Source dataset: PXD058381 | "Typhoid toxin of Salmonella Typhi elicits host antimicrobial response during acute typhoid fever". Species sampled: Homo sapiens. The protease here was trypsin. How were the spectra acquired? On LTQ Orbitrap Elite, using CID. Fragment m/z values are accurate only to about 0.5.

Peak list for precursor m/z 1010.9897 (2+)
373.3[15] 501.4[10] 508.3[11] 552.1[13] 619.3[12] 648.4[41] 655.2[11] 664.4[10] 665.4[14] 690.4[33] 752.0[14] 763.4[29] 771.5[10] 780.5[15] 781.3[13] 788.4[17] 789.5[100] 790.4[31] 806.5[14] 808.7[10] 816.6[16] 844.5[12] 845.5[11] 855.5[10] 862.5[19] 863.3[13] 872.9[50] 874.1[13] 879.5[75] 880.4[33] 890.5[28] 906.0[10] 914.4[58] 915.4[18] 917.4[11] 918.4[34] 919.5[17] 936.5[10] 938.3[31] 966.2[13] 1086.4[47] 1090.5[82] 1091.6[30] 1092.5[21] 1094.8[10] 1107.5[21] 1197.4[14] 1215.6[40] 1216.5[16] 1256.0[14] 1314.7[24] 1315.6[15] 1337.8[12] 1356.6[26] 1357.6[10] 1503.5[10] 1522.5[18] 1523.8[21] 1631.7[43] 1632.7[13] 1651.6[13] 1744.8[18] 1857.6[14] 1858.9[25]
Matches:
* QLKEHAVEGDC[+47.9847]DFQLLK	probable
Modified residues: trioxidation on C11 | Chemical formula: C86H137N23O31S | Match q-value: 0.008 | Protein match: Alpha-2-HS-glycoprotein (AHSG, P02765) | Protein positions: 104-120 | Species: Homo sapiens | Order taken from the database: Q1-L2, H5-A6, G9-D10, L15-K17
Fragment matches:
mz,ion
373.3,y(3)
501.4,y(4)
619.3,b(5)-NH3
648.4,y(5)
690.4,b(6)-NH3
763.4,y(6)
788.4,b(7)-H2O
789.5,b(7)-NH3
790.4,b(7)-NH3+i
806.5,b(7)
890.5,y(15)²⁺
914.4,y(7)
915.4,y(7)+i
917.4,b(8)-H2O
918.4,b(8)-NH3
919.5,b(8)-NH3+i
938.3,b(16)²⁺ or y(16)-H2O²⁺
1086.4,y(9)
1090.5,b(10)-NH3
1091.6,b(10)-NH3+i
1107.5,b(10)
1197.4,y(10)-H2O
1215.6,y(10)
1216.5,y(10)+i
1314.7,y(11)
1315.6,y(11)+i
1356.6,b(12)-NH3
1357.6,b(12)-NH3+i
1503.5,b(13)-NH3
1522.5,y(13)
1631.7,b(14)-NH3
1632.7,b(14)-NH3+i
1651.6,y(14)
1744.8,b(15)-NH3